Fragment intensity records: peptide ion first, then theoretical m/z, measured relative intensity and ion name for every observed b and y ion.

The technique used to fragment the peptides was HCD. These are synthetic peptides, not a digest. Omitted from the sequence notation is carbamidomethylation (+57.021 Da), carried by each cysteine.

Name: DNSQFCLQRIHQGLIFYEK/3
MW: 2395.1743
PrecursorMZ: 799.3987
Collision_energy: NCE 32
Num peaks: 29
147.11 632 y1
230.08 999 b2
276.16 446 y2
317.11 389 b3
439.22 599 y3
445.17 105 b4
567.80 69 y9++
586.29 730 y4
592.24 115 b5
699.37 226 y5
700.33 201 b11++
702.39 213 y11++
764.36 73 b12++
766.42 249 y12++
792.87 397 b13++
822.96 287 y13++
849.41 566 b14++
869.48 440 y7
902.98 681 y14++
905.95 286 b15++
976.51 849 y15++
979.49 188 b16++
997.54 287 y8
1040.54 193 y16++
1084.06 234 y17++
1134.59 232 y9
1149.51 155 b9
1262.59 155 b10
1399.65 141 b11

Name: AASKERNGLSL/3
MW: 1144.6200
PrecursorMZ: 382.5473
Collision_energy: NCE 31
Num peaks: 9
132.10 999 y1
143.08 459 b2
219.13 461 y2
230.11 68 b3
407.71 217 b8++
464.25 111 b9++
788.43 155 y7
814.42 225 b8
916.52 77 y8

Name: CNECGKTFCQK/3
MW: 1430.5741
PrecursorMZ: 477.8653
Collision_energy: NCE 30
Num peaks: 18
147.11 306 y1
275.08 291 b2
275.17 161 y2
342.16 53 y5++
404.12 293 b3
406.21 133 y6++
434.72 351 y7++
435.20 580 y3
514.74 869 y8++
564.15 45 b4
579.26 585 y9++
582.27 651 y4
636.28 753 y10++
683.32 999 y5
811.41 44 y6
868.43 269 y7
997.39 40 b8
1028.47 68 y8

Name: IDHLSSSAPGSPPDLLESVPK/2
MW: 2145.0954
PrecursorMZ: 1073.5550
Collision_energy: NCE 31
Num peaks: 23
147.11 145 y1
244.17 836 y2
343.23 67 y3
366.18 841 b3
430.27 83 y4
479.26 436 b4
559.31 79 y5
566.29 215 b5
653.33 145 b6
737.86 122 b15++
740.36 106 b7
785.48 138 y7
811.39 607 b8
959.50 191 y19++
965.47 70 b10
1052.50 353 b11
1094.61 471 y10
1335.72 999 y13
1406.75 125 y14
1474.72 93 b15
1493.78 87 y15
1580.82 62 y16
1667.85 202 y17

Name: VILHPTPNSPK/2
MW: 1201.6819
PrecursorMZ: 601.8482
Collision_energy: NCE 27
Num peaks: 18
147.11 25 y1
213.16 156 b2
244.17 93 y2
326.24 37 b3
331.20 25 y3
370.70 21 y7++
439.23 391 y8++
463.30 342 b4
495.77 228 y9++
542.29 62 y5
552.31 52 y10++
643.34 34 y6
661.40 16 b6
740.39 999 y7
872.50 19 b8
877.45 165 y8
959.53 62 b9
990.54 95 y9

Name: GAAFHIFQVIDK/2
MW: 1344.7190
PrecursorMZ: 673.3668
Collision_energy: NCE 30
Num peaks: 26
129.07 118 b2
147.11 491 y1
200.10 499 b3
262.14 999 y2
347.17 58 b4
375.22 433 y3
436.72 129 b8++
474.29 186 y4
484.23 725 b5
486.26 60 b9++
500.28 962 y8++
573.82 460 y9++
597.31 683 b6
602.35 161 y5
609.34 330 y10++
644.86 70 y11++
744.38 238 b7
749.42 980 y6
862.50 888 y7
872.44 546 b8
971.51 848 b9
999.56 852 y8
1084.59 341 b10
1146.63 160 y9
1199.62 217 b11
1217.67 62 y10

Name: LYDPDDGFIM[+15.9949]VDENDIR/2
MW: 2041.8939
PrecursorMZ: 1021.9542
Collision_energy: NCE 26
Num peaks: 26
175.12 45 y1
277.15 54 b2
288.20 158 y2
392.18 130 b3
403.23 34 y3
517.27 51 y4
604.26 14 b5
646.32 92 y5
719.29 74 b6
720.33 12 y12++
761.34 254 y6
776.31 41 b7
826.37 999 y14++
860.41 162 y7
883.88 314 y15++
923.38 129 b8
965.41 14 y16++
1007.45 352 y8
1036.46 82 b9
1120.53 228 y9
1183.50 14 b10
1267.60 64 y10
1282.57 20 b11
1324.62 129 y11
1439.65 50 y12
1651.73 45 y14

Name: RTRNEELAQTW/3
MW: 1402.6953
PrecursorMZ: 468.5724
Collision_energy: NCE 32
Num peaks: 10
205.10 346 y1
264.65 13 b4++
306.14 149 y2
329.17 76 b5++
393.70 372 b6++
450.24 352 b7++
485.76 705 b8++
549.79 999 b9++
600.31 129 b10++
970.51 48 b8

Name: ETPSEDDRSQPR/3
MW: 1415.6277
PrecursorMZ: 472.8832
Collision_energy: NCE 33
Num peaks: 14
175.12 17 y1
231.10 40 b2
272.17 29 y2
322.19 100 y5++
379.70 353 y6++
400.23 6 y3
437.21 109 y7++
487.26 20 y4
501.73 152 y8++
545.25 795 y9++
593.78 999 y10++
643.36 8 y5
644.30 10 y11++
758.39 2 y6

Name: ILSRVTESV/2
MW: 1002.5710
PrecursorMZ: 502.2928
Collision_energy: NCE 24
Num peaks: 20
118.09 156 y1
205.12 416 y2
227.18 296 b2
314.21 10 b3
334.16 45 y3
335.72 8 b6++
389.21 7 y7++
400.24 66 b7++
435.21 16 y4
443.75 161 b8++
445.75 20 y8++
470.31 34 b4
534.28 11 y5
569.38 72 b5
670.42 151 b6
690.38 22 y6
777.41 999 y7
799.47 555 b7
886.50 334 b8
890.49 246 y8